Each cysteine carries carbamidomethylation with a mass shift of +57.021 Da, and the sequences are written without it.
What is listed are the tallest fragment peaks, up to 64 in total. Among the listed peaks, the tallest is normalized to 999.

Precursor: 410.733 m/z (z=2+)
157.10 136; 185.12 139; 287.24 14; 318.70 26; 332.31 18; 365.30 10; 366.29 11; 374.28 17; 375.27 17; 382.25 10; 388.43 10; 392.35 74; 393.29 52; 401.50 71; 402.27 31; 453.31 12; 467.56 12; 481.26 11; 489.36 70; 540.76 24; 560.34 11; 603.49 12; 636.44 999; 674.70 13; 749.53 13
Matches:
1. ALFDLNK (0.99)
Share of listed intensity explained: 76%
Backbone bonds with an ion: 3 of 6
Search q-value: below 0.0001
Source protein: Uncharacterized protein SAV1409 (SAV1409, Q99U78)
Taxon: Staphylococcus aureus
Measured neutral mass: 819.451 Da
Ions assigned:
157.10 136 (a(2)+); 185.12 139 (b(2)+); 287.24 14 (?); 318.70 26 (y(5)++); 332.31 18 (?); 365.30 10 (?); 366.29 11 (?); 374.28 17 (y(3)+); 375.27 17 (?); 382.25 10 (?); 388.43 10 (?); 392.35 74 (?); 393.29 52 (?); 401.50 71 (?); 402.27 31 (?); 453.31 12 (?); 467.56 12 (?); 481.26 11 (?); 489.36 70 (y(4)+); 540.76 24 (?); 560.34 11 (?); 603.49 12 (?); 636.44 999 (y(5)+); 674.70 13 (?); 749.53 13 (?)

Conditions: The sample analysed here came from Staphylococcus aureus subsp. aureus str. Newman. Proteolysis: trypsin. Fragmentation method: CID. Fragment tolerance: 0.5 m/z.